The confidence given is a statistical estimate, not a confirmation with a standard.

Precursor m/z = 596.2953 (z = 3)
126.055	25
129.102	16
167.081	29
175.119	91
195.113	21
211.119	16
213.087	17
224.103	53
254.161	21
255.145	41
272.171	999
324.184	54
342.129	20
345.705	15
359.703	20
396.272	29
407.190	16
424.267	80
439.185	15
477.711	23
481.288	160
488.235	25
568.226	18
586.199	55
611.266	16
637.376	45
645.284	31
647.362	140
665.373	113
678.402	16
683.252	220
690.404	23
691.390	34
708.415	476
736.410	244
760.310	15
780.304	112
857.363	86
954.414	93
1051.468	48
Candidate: RAPVGPSAPPPDEEDPR
Confidence: high, 99%
Mods: none | Monoisotopic mass: 1785.8646 Da | Precursor neutral mass: 1785.864 Da | Order taken from the database: R1-P3, P6-S7, E13-D15
Interpreted peaks: {"y1": 175.12, "PP internal": 195.11, "b2-NH3": 211.12, "PD internal": 213.09, "y2-H2O": 254.16, "y2-NH3": 255.15, "y2": 272.17, "b7-H2O^2": 324.18, "PDE internal": 342.13, "b8-H2O^2": 359.70, "a4": 396.27, "PPPD internal": 407.19, "b4": 424.27, "PPDE internal": 439.19, "y8^2": 477.71, "b5": 481.29, "y14^3": 488.24, "PPDEE internal": 568.23, "PDEED internal": 586.20, "a7": 637.38, "y5": 645.28, "b7-H2O": 647.36, "b7": 665.37, "PPDEED internal": 683.25, "a8": 708.42, "b8": 736.41, "y6": 760.31, "y7": 857.36, "y8": 954.41, "y9": 1051.47}

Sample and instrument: Sample conditions: run type: standard. Precursor fragmentation: HCD. Sample: chemically synthesised peptides.